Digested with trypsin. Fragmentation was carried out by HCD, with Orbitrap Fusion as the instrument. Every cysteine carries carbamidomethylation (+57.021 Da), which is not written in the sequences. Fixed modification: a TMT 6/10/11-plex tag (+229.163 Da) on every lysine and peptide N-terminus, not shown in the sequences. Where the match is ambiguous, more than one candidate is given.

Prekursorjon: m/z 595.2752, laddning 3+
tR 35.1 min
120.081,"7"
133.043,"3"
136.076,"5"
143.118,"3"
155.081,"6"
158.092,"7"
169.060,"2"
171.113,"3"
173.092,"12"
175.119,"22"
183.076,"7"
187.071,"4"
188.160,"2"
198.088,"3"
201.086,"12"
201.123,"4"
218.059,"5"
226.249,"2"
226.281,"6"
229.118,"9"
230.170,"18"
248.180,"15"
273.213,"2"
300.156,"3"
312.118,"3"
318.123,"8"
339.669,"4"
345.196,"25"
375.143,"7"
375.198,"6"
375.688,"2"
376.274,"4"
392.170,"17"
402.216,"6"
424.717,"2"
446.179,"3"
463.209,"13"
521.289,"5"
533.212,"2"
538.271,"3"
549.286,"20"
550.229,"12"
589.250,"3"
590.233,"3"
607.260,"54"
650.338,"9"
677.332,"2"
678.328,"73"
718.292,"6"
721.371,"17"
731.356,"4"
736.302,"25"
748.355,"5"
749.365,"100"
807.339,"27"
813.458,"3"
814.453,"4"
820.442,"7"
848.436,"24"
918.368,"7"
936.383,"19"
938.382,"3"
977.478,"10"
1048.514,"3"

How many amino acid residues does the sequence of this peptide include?
Length: 15 residues.

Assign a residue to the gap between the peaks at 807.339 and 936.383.
The gap is 129.044, which matches glutamate (E), residue mass 129.043.

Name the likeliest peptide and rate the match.
N[+0.9840]GFEAVEAEGSAGCR
Estimated probability: 0.99

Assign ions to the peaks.
immonium F (120.08); immonium C(cam) (133.04); int AV-CO (143.12); y1-NH3 (158.09); int EG-H2O (169.06); int AV (171.11); int EA-CO (173.09); y1 (175.12); int EA-H2O (183.08); int EG (187.07); int EA (201.09); int VE-CO (201.12); int GC (218.06); int VE (229.12); tag ion (230.17); int EAV (300.16); y2-NH3 (318.12); b1 (345.20); y3-NH3 (375.14); y3 (392.17); b2 (402.22); y4-NH3 (446.18); y4 (463.21); a3 (521.29); y5-NH3 (533.21); b3 (549.29); y6-H2O (589.25); y6-NH3 (590.23); y6 (607.26); a4 (650.34); b4 (678.33); y7-H2O (718.29); a5 (721.37); b5-H2O (731.36); y7 (736.30); b5 (749.37); y8 (807.34); a6 (820.44); b6 (848.44); y9-H2O (918.37); y9 (936.38); b7 (977.48); b8 (1048.51)

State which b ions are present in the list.
b1, b2, b3, b4, b5, b6, b7 and b8.